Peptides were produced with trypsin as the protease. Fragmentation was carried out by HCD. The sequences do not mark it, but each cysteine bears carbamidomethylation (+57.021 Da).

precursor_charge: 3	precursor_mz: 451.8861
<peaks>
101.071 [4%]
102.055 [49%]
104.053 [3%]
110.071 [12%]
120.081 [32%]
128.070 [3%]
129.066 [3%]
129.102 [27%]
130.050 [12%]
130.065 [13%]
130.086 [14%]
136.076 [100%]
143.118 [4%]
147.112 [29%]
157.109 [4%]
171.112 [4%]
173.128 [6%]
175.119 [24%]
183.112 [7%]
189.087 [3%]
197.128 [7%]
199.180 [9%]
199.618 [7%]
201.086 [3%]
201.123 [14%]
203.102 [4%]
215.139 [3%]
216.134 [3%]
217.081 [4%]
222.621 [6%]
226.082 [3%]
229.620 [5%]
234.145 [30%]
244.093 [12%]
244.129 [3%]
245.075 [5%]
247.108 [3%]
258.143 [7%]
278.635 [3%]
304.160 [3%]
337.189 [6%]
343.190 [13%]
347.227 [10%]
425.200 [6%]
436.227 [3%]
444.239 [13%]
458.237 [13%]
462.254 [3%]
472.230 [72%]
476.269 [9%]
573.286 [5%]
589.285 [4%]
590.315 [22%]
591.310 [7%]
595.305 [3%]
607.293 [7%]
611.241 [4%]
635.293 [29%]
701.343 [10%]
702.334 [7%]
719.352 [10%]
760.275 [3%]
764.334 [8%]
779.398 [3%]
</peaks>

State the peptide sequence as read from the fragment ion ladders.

A precursor at m/z 451.8861 with charge 3+ means a neutral mass of 1352.636 Da.

Reading from the C-terminal end, the y series starts at water plus a proton (19.018):
y1 147.112: +128.094 = K
y2 234.145: +87.033 = S
y3 347.227: +113.082 = L/I
y4 476.269: +129.042 = E
y5 590.315: +114.046 = N
y6 719.352: +129.037 = E
Step from the last y ion to MH+: 634.29 = an unassigned stretch

Beginning at a proton (1.007), read the b ions from the N-terminus:
b2 343.190: +342.183 = a gap that may be R + W (this step gives no order)
b3 472.230: +129.040 = E
b4 635.293: +163.063 = Y
b5 764.334: +129.041 = E

Result: [342.183 Da]EYENELSK, incomplete where a mass is shown. Mass does not tell L from I, so L stands for either.

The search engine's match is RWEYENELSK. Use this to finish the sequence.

- RW: calculated 342.180, observed 342.183
Its calculated mass is 1352.636 Da, and the precursor gives 1352.636.

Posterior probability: 0.99
Peak identities:
- 147.112: y1
- 234.145: y2
- 347.227: y3
- 476.269: y4
- 590.315: y5
- 719.352: y6
- 343.190: b2
- 472.230: b3
- 635.293: b4
- 764.334: b5
- 129.102: y1-H2O
- 130.086: y1-NH3
- 216.134: y2-H2O
- 573.286: y5-NH3
- 701.343: y6-H2O
- 702.334: y6-NH3
- 444.239: a3
- 607.293: a4
- 173.128: internal-LS-CO
- 183.112: internal-LS-H2O
- 201.123: internal-LS
- 226.082: internal-EN-H2O
- 244.093: internal-EN
- 102.055: Imm-E
- 136.076: Imm-Y